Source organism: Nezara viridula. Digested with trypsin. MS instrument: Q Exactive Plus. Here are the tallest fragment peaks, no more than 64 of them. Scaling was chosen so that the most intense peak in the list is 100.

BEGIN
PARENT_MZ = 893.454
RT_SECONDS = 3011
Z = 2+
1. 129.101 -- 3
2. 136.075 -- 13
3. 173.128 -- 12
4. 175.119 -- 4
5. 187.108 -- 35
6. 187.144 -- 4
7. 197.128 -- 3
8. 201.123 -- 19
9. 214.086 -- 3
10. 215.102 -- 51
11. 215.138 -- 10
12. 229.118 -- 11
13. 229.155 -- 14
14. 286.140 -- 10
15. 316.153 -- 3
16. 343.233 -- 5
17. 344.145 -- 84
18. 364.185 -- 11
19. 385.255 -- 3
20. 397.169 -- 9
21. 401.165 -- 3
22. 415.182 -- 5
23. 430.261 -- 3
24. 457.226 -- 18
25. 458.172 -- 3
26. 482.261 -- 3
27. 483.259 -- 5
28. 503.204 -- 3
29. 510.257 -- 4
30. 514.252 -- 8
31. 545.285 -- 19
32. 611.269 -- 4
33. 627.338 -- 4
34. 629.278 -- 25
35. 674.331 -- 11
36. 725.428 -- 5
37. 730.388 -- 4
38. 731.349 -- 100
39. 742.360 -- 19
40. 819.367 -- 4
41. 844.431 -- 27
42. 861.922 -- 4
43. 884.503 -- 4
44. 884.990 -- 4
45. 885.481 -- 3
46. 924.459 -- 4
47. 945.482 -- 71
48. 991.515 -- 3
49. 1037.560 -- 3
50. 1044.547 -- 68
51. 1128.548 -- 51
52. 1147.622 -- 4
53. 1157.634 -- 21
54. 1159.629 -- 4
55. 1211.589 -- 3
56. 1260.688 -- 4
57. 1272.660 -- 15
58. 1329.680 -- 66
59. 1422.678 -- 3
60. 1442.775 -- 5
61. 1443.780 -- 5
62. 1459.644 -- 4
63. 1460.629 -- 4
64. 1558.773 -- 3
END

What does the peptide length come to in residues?
It contains 16 residues.

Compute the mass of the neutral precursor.
(m/z − 1.00728) × 2 = 1784.893 Da.

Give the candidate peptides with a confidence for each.
* DVEIGDIVTIGEC(cam)RPL [0.99]

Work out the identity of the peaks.
VT-28 internal	173.128
a2	187.108
TI-28 internal	187.144
TI-18 internal	197.128
VT internal	201.123
b2	215.102
TI internal	215.138
VE internal	229.118
y2	229.155
IGD internal	286.140
a3	316.153
b3	344.145
y3	385.255
EIGD internal	415.182
b4	457.226
GEC(cam)R internal	503.204
b5	514.252
y4	545.285
b6-18	611.269
b6	629.278
y5	674.331
y6	731.349
b7	742.360
y7	844.431
b9-18	924.459
y8	945.482
y9	1044.547
y10	1157.634
y11	1272.660
y12	1329.680
y13	1442.775
y13 13C	1443.780